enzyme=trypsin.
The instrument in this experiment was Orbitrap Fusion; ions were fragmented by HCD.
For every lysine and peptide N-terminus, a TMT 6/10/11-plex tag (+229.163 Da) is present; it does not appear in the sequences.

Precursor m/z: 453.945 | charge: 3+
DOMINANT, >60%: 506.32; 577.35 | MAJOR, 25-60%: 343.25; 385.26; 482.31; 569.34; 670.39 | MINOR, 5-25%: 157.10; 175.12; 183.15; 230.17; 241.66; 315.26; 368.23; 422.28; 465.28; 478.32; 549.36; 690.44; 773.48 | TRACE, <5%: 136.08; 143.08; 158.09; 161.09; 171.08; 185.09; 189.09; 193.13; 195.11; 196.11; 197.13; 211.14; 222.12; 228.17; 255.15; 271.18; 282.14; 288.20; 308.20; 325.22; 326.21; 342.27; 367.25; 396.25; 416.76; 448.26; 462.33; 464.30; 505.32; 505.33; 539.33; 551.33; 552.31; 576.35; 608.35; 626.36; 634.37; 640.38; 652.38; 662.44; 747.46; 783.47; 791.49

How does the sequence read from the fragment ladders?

In neutral form, the 3+ precursor at m/z 453.945 has a mass of 1358.813 Da.

y fragments, read from the C-terminus, starting with one water and one proton (19.018):
y1 175.12: +156.10 = R
y2 288.20: +113.08 = L/I
y3 385.26: +97.06 = P
y4 482.31: +97.05 = P
y5 569.34: +87.03 = S
y6 670.39: +101.05 = T
y7 783.47: +113.08 = L/I
Gap from the last y ion to MH+: 576.35 = a gap, left open

b series, reading in from the N-terminus, initial value a proton (1.007):
b1 343.25: +342.24 = L/I with the terminal +229.16
b2 506.32: +163.07 = Y
b3 577.35: +71.03 = A
b4 690.44: +113.09 = L/I
b5 791.49: +101.05 = T

The spectrum matches IYAITSPPIR, whose calculated mass is 1358.812 Da. The masses do not tell L from I, so that choice is not read from the ladders.

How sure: 99%
Identified fragments:
136.08  imm(Y)
157.10  int(SP-CO)
158.09  y1-NH3+
161.09  int(TS-CO)
171.08  int(TS-H2O)
175.12  y1+
183.15  int(PI-CO)
185.09  int(SP)
189.09  int(TS)
193.13  y3++
195.11  int(PP)
211.14  int(PI)
230.17  tag ion
241.66  y4++
271.18  y2-NH3+
282.14  int(SPP)
288.20  y2+
308.20  int(PPI)
315.26  a1+
343.25  b1+
367.25  y3-H2O+
368.23  y3-NH3+
385.26  y3+
464.30  y4-H2O+
465.28  y4-NH3+
478.32  a2+
482.31  y4+
506.32  b2+
549.36  a3+
551.33  y5-H2O+
552.31  y5-NH3+
569.34  y5+
577.35  b3+
652.38  y6-H2O+
662.44  a4+
670.39  y6+
690.44  b4+
773.48  b5-H2O+
783.47  y7+
791.49  b5+